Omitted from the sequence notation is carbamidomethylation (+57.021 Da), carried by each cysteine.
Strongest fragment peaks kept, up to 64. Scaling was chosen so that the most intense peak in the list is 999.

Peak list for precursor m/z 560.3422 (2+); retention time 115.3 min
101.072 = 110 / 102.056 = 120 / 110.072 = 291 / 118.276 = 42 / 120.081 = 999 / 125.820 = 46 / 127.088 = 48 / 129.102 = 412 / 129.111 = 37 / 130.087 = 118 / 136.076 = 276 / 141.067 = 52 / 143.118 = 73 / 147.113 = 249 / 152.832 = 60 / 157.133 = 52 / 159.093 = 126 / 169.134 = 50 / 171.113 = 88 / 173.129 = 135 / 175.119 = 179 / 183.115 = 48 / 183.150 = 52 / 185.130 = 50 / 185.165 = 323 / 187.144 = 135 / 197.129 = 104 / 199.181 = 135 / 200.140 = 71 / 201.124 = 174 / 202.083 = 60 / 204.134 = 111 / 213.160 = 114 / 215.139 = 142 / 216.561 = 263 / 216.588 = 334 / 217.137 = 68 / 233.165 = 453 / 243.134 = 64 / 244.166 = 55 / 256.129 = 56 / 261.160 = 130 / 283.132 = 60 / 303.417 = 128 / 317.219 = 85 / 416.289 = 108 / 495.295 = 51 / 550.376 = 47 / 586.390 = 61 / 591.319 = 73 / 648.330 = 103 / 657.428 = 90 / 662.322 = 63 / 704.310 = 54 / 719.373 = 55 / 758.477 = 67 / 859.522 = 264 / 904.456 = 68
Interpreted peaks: y1 +K 147.113, y2 +G 204.134, y3 +L 317.219, y4 +V 416.289, y6 +AV 586.390, y7 +A 657.428, y8 +T 758.477, y9 +T 859.522, b2 +IF 261.160, y1-H2O 129.102, y1-NH3 130.087, y10-NH3++ 495.295, a2 233.165, imm F 120.081
Peptide: IFTTAAVVLGK - high
Modified residues: none
Chemical formula: C53H90N12O14
Calculated monoisotopic mass: 1118.6699 Da
Precursor error: -0.1 ppm
Share of listed intensity explained: 41%
Bond coverage: 8 of 10
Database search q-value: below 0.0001
Species: Homo sapiens
Precursor neutral mass: 1118.670 Da

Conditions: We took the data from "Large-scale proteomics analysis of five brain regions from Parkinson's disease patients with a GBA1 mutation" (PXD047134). Taxonomy: Homo sapiens. Tissue lysed in 5% SDS, S-Trap digestion with trypsin, nanoUPLC C18 (T3 HSS) 150 min gradient, Q Exactive HFX, data-dependent acquisition Top20. The sample: material: brain tissue; clinical group: idiopathic Parkinson's disease. Digestion of the proteins employed trypsin. Frag. method: HCD.